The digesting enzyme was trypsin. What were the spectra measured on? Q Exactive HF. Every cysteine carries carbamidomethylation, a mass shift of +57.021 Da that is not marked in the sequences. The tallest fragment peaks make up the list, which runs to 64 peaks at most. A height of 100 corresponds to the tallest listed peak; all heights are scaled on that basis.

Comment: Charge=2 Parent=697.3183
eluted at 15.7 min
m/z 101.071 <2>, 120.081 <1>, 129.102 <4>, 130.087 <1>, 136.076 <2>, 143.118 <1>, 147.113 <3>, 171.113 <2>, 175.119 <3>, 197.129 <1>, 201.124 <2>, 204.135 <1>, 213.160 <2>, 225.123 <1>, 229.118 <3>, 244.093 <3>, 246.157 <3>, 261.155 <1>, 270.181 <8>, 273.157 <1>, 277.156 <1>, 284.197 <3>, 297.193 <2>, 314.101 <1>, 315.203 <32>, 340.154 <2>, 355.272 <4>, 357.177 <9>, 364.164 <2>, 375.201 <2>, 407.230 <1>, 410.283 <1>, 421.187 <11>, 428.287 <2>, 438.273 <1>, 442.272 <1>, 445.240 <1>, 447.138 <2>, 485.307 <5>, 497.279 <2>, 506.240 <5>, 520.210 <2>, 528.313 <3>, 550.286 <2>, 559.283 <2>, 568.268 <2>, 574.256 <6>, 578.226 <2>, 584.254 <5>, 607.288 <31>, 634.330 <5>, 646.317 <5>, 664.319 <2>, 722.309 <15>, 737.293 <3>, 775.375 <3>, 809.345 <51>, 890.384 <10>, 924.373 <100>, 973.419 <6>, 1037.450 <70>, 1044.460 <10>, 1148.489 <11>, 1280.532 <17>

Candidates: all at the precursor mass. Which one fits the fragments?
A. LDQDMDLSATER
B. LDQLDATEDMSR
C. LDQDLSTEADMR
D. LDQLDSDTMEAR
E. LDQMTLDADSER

D fits best.

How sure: 99%
Peak identities:
924.373 y8
1037.450 y9
809.345 y7
607.288 y5
1280.532 y11
722.309 y6
1148.489 b10
357.177 b3
574.256 y10-H2O++
506.240 y4
246.157 y2
175.119 y1
244.093 internal DQ
229.118 b2
201.124 a2
340.154 b3-NH3
568.268 b5-NH3
375.201 y3
101.071 Q immonium